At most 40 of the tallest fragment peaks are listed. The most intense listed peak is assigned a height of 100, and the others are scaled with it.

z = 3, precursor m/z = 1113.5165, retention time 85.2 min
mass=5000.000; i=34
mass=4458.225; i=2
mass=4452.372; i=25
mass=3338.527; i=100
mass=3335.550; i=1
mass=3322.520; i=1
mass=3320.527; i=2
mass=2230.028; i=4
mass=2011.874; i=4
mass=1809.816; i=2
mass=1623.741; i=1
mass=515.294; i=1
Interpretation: KMEVPHDGPMC(cam)DLLWSDPEETLGWGVSPR
Est. probability: 60%
Alternative assignments: none in contention
Neutral mass: 3337.528 Da
Peak assignments: 3338.527 prec; 2011.874 b17; 1809.816 b15; 1623.741 b14; 515.294 y5

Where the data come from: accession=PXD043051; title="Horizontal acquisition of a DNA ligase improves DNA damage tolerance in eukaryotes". The sample material stems from Adineta vaga. The sample: material: whole animal soluble protein extract. For digestion, trypsin was used. The spectra were recorded on timsTOF Pro.